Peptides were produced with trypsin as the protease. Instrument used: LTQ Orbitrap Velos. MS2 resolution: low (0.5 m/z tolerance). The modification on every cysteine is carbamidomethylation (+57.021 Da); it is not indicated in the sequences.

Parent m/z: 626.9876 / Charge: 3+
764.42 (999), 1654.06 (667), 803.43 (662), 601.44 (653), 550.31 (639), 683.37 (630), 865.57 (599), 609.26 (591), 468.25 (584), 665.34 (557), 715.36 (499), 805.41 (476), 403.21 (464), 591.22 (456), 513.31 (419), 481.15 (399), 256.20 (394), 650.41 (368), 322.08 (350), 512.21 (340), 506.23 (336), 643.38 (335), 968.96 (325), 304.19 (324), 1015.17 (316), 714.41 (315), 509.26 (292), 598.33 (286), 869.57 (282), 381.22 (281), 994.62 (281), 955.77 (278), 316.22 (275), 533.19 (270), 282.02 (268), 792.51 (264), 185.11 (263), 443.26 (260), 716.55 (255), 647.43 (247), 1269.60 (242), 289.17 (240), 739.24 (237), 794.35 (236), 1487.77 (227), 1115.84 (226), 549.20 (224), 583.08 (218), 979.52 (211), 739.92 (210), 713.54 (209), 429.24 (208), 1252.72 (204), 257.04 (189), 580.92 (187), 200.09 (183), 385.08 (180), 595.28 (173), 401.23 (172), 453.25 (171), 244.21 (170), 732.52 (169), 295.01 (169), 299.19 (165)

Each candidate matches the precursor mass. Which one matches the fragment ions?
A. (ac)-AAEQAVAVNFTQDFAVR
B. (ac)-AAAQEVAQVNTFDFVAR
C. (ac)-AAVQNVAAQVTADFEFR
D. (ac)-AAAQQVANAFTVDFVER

(ac)-AAAQQVANAFTVDFVER, option D.

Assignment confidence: firm
Peak annotations: 185.11 -> b2 | 256.20 -> b3 | 304.19 -> y2 | 403.21 -> y3 | 512.21 -> b5 | 533.19 -> y4-NH3 or y9-H2O^2+ | 549.20 -> b11-H2O^2+ | 550.31 -> y4 | 647.43 -> y5-H2O | 665.34 -> y5 | 739.24 -> b14^2+ or y13-H2O^2+ | 764.42 -> y6 | 865.57 -> y7